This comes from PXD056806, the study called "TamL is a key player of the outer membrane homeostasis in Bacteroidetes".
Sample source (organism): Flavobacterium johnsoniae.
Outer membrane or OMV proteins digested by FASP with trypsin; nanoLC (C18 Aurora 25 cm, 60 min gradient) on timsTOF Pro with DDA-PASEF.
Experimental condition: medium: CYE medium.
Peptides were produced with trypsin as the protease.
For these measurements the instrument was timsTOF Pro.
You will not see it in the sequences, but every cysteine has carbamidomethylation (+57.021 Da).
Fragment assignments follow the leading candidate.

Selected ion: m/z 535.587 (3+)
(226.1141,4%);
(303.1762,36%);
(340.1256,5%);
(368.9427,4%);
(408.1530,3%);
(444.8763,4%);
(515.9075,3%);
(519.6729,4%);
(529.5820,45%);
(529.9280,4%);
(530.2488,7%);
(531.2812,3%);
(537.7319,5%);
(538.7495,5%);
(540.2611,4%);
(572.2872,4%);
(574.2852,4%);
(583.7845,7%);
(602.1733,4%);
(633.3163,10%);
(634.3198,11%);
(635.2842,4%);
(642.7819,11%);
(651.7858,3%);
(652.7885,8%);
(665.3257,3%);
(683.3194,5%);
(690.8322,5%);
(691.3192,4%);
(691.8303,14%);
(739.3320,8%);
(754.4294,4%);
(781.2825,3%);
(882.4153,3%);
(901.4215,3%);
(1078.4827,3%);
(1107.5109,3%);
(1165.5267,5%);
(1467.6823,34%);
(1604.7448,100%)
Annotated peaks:
303.1762,y2 +QR
531.2812,y4 +LD
540.2611,y8++
583.7845,y9++ +S
633.3163,y10++ +V
690.8322,y11++ +N[+0.9840]
1467.6823,y12 +S
340.1256,b3 +HSN[+0.9840]
537.7319,b9++
651.7858,b11++ +LD
642.7819,b11-H2O++
529.5820,precursor-H2O+++
1604.7448,precursor
Best candidate: HSN[+0.9840]VSNRYDLDQR (99%)
Mods: deamidation on N3 | Formula: C65H101N23O25 | Backbone bonds with an ion: 7 of 12 | Precursor neutral mass: 1603.739 Da